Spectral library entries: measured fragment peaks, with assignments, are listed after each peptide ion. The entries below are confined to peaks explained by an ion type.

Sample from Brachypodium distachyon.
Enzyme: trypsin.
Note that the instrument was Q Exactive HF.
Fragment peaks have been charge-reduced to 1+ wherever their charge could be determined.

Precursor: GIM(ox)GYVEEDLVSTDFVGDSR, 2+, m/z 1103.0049
	[143.12,12] <a2>
	[171.11,36] <b2>
	[175.12,65] <y1>
	[262.15,100] <y2>
	[318.15,32] <b3>
	[368.13,13] <internal M(ox)GY>
	[434.20,34] <y4>
	[510.24,20] <a5>
	[533.26,19] <y5>
	[538.23,17] <b5>
	[680.34,22] <y6>
	[983.44,99] <y9>
	[1082.51,58] <y10>
	[1439.64,17] <y13>
	[1568.71,61] <y14>
	[1667.75,37] <y15>
Confidence: almost certain, 99%

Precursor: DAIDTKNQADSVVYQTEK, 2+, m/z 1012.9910
	[129.10,67] <y1-H2O>
	[130.09,13] <y1-NH3>
	[136.08,17] <immonium Y>
	[147.11,19] <y1>
	[159.08,8] <a2>
	[187.07,25] <b2>
	[217.08,12] <internal DT>
	[230.15,27] <internal TK>
	[258.14,9] <y2-H2O>
	[272.16,7] <a3>
	[276.16,17] <y2>
	[292.13,13] <internal YQ>
	[300.16,22] <b3>
	[327.17,12] <internal DTK-H2O>
	[330.16,10] <internal IDT>
	[345.18,9] <internal DTK>
	[377.20,69] <y3>
	[415.18,22] <b4>
	[470.22,8] <b9-H2O^2>
	[487.25,12] <y4-H2O>
	[488.24,23] <y4-NH3>
	[498.22,8] <b5-H2O>
	[505.26,42] <y4>
	[516.23,33] <b5>
	[626.31,8] <b6-H2O>
	[668.32,100] <y5>
	[741.34,9] <b7-NH3>
	[755.37,9] <y13^2>
	[758.37,20] <b7>
	[767.39,54] <y6>
	[863.41,6] <y15^2>
	[866.45,14] <y7>
	[886.42,13] <b8>
	[953.49,28] <y8>
	[1068.52,24] <y9>
	[1072.49,17] <b10>
	[1139.55,50] <y10>
	[1250.58,13] <y11-NH3>
	[1258.58,7] <b12>
	[1267.61,27] <y11>
	[1357.64,12] <b13>
	[1381.66,82] <y12>
	[1509.73,15] <y13>
	[1610.80,41] <y14>
Confidence: almost certain, 99%

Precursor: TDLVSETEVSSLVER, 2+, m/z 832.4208
	[175.12,14] <y1>
	[185.16,13] <internal LV-CO>
	[187.11,3] <internal VS>
	[189.09,5] <a2>
	[201.12,3] <internal SL>
	[213.16,5] <internal LV>
	[217.08,35] <b2>
	[229.12,5] <internal DL>
	[302.17,5] <a3>
	[304.16,4] <y2>
	[312.15,4] <b3-H2O>
	[318.13,5] <internal SET>
	[328.19,3] <internal DLV>
	[330.17,83] <b3>
	[401.24,9] <a4>
	[403.23,6] <y3>
	[429.23,9] <b4>
	[603.34,7] <y5>
	[690.38,25] <y6>
	[789.45,24] <y7>
	[918.48,21] <y8>
	[1019.54,41] <y9>
	[1148.59,12] <y10>
	[1235.61,100] <y11>
	[1334.66,13] <y12>
Confidence: almost certain, 99%

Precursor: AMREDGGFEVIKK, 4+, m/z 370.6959
	[120.08,100] <immonium F>
	[129.10,89] <y1-H2O>
	[130.09,14] <y1-NH3>
	[147.11,24] <y1>
	[175.09,10] <a2>
	[257.20,5] <y2-H2O>
	[275.21,22] <y2>
	[388.29,16] <y3>
	[487.36,22] <y4>
	[598.39,9] <y5-H2O>
	[616.40,20] <y5>
	[717.30,5] <b7>
Confidence: almost certain, 99%

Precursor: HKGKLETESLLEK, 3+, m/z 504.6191
	[110.07,100] <immonium H>
	[129.10,75] <y1-H2O>
	[130.09,37] <y1-NH3>
	[147.11,48] <y1>
	[173.13,8] <internal SL-CO>
	[186.12,9] <internal KG>
	[201.12,8] <internal SL>
	[203.10,7] <internal ET-CO>
	[213.09,4] <internal ET-H2O>
	[215.14,6] <internal LE-CO>
	[231.10,7] <internal ET>
	[243.13,6] <internal LE>
	[248.15,8] <b2-H2O>
	[258.15,26] <y2-H2O>
	[266.16,16] <b2>
	[276.16,19] <y2>
	[312.16,2] <internal ESL-H2O>
	[318.13,3] <internal TES>
	[330.17,3] <internal ESL>
	[347.21,3] <b6^2>
	[389.24,11] <y3>
	[397.73,2] <b7^2>
	[451.28,5] <b4>
	[462.25,2] <b8^2>
	[496.76,3] <b9-H2O^2>
	[502.32,3] <y4>
	[546.35,10] <b5-H2O>
	[553.30,6] <b10-H2O^2>
	[564.36,2] <b5>
	[589.35,18] <y5>
	[618.85,3] <b11^2>
	[675.39,5] <b6-H2O>
	[718.40,9] <y6>
	[819.45,17] <y7>
	[930.47,2] <y8-H2O>
	[948.48,5] <y8>
	[1095.62,7] <a10>
	[1123.61,19] <b10>
	[1374.79,7] <y12>
	[1511.83,17] <precursor>
Confidence: almost certain, 99%